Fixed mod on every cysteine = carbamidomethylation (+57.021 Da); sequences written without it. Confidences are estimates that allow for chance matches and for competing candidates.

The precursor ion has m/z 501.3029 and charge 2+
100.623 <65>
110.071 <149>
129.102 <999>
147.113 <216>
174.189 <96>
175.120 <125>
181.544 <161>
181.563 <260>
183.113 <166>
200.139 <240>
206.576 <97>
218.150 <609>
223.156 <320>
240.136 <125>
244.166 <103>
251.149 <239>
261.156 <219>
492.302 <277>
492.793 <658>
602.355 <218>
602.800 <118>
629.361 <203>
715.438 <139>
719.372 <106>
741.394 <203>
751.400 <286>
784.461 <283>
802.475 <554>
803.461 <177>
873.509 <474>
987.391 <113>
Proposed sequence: KASIAALEAK
Assignment confidence: 99%
Molecular formula: C44H80N12O14; Bonds covered: 6 of 9; From protein: Myosin-9 (Myh9, Q8VDD5); Position in protein: 1806-1815; Order taken from the database: A5-E8
Fragment assignments:
y(1)-H2O	129.102
y(1)	147.113
b(2)-NH3	183.113
b(2)	200.139
y(2)	218.150
p-H2O 2+	492.302
p-NH3 2+	492.793
y(6)	602.355
y(7)	715.438
b(8)	784.461
y(8)	802.475
y(9)	873.509

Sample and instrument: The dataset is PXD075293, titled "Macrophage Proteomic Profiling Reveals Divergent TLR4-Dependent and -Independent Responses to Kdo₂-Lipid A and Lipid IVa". Species: Mus musculus. Sample details: strain: immortalized bone-marrow-derived macrophages (iBMDM); material: cells; genotype: AOAH knockout; treatment: Pam3CSK4 priming then transfected Kdo2-lipid A (double stimulation); time: 6 h priming then 24 h transfection. Protease: trypsin. Fragmentation by HCD; spectra measured on LTQ Orbitrap Elite.